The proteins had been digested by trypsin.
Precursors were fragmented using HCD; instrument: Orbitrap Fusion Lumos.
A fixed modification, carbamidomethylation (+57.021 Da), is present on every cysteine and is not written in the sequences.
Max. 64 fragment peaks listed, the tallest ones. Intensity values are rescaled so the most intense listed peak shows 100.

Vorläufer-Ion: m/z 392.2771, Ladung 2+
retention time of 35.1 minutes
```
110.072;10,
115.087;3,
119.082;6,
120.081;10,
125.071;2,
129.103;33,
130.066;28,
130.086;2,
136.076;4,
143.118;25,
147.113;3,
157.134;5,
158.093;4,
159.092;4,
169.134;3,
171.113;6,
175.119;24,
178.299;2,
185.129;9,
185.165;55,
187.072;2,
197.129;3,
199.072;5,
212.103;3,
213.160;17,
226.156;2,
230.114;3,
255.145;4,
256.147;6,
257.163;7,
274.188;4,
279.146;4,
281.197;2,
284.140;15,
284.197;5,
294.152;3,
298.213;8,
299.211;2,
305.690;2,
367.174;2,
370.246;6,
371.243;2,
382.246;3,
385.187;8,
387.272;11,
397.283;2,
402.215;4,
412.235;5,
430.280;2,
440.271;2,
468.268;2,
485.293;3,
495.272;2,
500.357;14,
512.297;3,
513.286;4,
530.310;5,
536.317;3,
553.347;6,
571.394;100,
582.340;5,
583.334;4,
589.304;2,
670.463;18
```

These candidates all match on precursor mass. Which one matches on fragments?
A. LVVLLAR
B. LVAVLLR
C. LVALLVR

The answer is C, LVALLVR. How many b and y ions match? 4 for A, 6 for B and 9 for C.

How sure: almost certain
Fragment ions:
143.118: int(VA-CO)
157.134: int(AL-CO)
158.093: y1-NH3
171.113: int(VA)
175.119: y1
185.129: int(AL)
185.165: a2
213.160: b2
257.163: y2-NH3
274.188: y2
284.197: b3
298.213: int(ALL)
370.246: y3-NH3
387.272: y3
397.283: b4
500.357: y4
571.394: y5
670.463: y6